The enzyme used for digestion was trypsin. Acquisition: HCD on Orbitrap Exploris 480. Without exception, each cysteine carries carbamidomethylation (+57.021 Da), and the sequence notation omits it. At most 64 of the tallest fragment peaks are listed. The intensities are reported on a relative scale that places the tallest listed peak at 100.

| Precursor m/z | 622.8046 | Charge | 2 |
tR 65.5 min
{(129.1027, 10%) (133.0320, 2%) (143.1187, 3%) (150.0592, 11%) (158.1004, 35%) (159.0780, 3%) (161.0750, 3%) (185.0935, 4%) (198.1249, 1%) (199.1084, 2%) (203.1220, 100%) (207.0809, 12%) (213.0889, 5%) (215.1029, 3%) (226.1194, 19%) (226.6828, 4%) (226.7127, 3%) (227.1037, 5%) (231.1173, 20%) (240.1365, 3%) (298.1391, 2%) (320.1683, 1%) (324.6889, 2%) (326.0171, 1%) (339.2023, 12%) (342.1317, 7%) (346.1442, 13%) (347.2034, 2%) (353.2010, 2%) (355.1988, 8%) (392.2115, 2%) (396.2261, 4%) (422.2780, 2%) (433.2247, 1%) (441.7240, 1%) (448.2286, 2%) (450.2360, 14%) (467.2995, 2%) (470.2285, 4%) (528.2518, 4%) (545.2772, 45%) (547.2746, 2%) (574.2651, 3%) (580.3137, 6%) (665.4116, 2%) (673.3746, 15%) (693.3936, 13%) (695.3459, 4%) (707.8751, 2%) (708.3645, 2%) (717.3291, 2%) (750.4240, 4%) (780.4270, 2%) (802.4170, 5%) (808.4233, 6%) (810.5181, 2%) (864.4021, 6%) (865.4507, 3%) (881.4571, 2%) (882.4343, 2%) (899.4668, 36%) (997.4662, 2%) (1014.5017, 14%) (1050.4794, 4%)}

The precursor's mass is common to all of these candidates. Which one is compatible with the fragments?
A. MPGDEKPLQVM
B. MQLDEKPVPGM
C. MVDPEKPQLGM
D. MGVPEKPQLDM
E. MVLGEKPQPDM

Final answer: C, MVDPEKPQLGM. Matched b and y ion counts: 1 for A, 2 for B, 12 for C, 1 for D and 3 for E.

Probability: 99%
Fragment ions: 203.12 = a2+ | 545.28 = y5+ | 899.47 = y8+ | 231.12 = b2+ | 226.12 = internal PQ | 673.37 = y6+ | 450.24 = y8++ | 1014.50 = y9+ | 346.14 = b3+ | 693.39 = internal PEKPQL | 207.08 = y2+ | 339.20 = internal PQL | 150.06 = y1+ | 355.20 = internal PEK | 342.13 = internal DPE | 580.31 = internal PEKPQ | 213.09 = internal DP | 802.42 = y7+ | 227.10 = internal PE | 528.25 = y5-NH3+ | 396.23 = internal PQLG | 185.09 = internal DP-CO | 470.23 = internal DPEK | 215.10 = internal VD | 448.23 = y4+ | 467.30 = internal KPQL | 997.47 = y9-NH3+ | 199.11 = internal PE-CO | 881.46 = y8-H2O+ | 882.43 = y8-NH3+ | 441.72 = y8-NH3++ | 198.12 = internal PQ-CO | 320.17 = y3+